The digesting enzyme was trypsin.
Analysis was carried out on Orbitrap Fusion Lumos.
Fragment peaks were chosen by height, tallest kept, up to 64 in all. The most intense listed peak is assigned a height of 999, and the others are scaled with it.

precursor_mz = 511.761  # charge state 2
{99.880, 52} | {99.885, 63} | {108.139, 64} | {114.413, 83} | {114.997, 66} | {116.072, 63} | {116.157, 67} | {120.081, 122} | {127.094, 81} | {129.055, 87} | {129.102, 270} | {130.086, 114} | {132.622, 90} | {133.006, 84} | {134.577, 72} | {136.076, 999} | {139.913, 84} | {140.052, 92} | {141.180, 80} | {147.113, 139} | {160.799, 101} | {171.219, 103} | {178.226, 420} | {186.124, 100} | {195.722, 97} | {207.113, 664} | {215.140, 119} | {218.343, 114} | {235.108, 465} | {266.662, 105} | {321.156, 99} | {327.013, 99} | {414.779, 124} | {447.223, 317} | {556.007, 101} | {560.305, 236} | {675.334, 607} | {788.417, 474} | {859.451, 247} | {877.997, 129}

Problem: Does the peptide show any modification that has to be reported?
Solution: No, there is none to report.

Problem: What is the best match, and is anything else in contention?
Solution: YAIDIGNEK
Confidence: high, 99%

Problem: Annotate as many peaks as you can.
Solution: 136.08 imm. Y, 207.11 a2, 675.33 y6, 788.42 y7, 235.11 b2, 447.22 y4, 129.10 y1-H2O, 859.45 y8, 560.31 y5, 147.11 y1, 130.09 y1-NH3

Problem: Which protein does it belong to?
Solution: Dynein heavy chain, putative (PBANKA_0925400, A0A509AM69), residues 3337 to 3345.

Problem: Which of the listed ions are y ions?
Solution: y1, y4, y5, y6, y7 and y8.

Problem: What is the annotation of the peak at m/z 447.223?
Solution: At m/z 447.223 the ion is y4, which denotes the last 4 residues (GNEK), charge 1+.

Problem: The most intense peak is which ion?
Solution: The ion observed at m/z 136.076 is imm. Y. It represents the immonium ion of tyrosine.